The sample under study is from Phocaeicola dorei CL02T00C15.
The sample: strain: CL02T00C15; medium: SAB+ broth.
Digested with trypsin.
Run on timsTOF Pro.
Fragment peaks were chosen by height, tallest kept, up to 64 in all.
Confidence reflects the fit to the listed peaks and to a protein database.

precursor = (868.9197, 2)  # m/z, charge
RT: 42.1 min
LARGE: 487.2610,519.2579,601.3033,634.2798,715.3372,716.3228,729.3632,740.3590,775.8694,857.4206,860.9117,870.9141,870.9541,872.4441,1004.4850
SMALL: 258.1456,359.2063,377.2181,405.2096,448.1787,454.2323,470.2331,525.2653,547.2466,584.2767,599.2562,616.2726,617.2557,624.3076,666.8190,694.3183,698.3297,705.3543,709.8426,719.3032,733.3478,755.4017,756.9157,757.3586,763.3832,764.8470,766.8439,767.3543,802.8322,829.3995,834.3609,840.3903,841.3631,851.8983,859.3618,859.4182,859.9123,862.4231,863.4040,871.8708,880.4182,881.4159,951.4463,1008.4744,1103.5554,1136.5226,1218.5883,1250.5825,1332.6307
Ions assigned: 487.2610 (y(4)), 601.3033 (y(5)), 729.3632 (y(6)), 857.4206 (y(7)), 1004.4850 (y(8)), 1103.5554 (y(9)), 1218.5883 (y(10)), 1332.6307 (y(11)), 666.8190 (y(11)^2), 740.3590 (y(12)^2), 775.8694 (y(13)^2), 258.1456 (b(3)), 405.2096 (b(4)), 519.2579 (b(5)), 634.2798 (b(6)), 733.3478 (b(7)), 880.4182 (b(8)), 1008.4744 (b(9)), 1136.5226 (b(10)), 1250.5825 (b(11)), 470.2331 (y(4)-NH3), 584.2767 (y(5)-NH3), 840.3903 (y(7)-NH3), 767.3543 (y(13)-NH3^2), 616.2726 (b(6)-H2O), 617.2557 (b(6)-NH3), 715.3372 (b(7)-H2O), 716.3228 (b(7)-NH3), 862.4231 (b(8)-H2O), 863.4040 (b(8)-NH3), 377.2181 (a(4)), 705.3543 (a(7)), 859.9123 (parent-H2O^2), 448.1787 (AFND internal)
ID: SVAFNDVFQQNPNTR (confidence 0.99)
PTMs: none
Molecular formula: C75H113N23O25
Calculated monoisotopic mass: 1735.8278 Da
Precursor error: -1.7 ppm
Cleavages seen: 10 of 14
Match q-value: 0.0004